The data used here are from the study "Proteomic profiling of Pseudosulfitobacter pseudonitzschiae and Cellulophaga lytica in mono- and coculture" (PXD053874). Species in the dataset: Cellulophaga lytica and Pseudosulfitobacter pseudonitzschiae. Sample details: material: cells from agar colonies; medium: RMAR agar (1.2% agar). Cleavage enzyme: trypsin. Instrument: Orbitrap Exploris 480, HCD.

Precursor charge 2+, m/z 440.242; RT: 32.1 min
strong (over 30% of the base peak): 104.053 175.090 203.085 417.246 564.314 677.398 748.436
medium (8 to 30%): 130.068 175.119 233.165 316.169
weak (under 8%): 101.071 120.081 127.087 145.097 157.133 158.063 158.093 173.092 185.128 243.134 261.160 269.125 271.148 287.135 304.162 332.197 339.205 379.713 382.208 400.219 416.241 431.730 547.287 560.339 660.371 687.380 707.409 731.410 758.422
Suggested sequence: MALFLER (99%)
PTMs: none
Chemical formula: C40H66N10O10S
Theoretical neutral mass: 878.4684 Da
Organism: Cellulophaga lytica
Observed mass: 878.469 Da
Residues whose order the peaks leave open: none
Assignments: 677.398 y5, 564.314 y4, 748.436 y6, 175.090 a2, 203.085 b2, 104.053 imm(M), 417.246 y3, 175.119 y1, 233.165 int(LF-CO), 316.169 b3, 261.160 int(LF), 120.081 imm(F), 304.162 y2, 400.219 y3-NH3, 547.287 y4-NH3, 157.133 int(AL-CO), 287.135 y2-NH3, 332.197 int(ALF), 185.128 int(AL), 431.730 precursor-NH3^2+, 660.371 y5-NH3, 243.134 int(LE), 339.205 y5^2+, 731.410 y6-NH3, 158.093 y1-NH3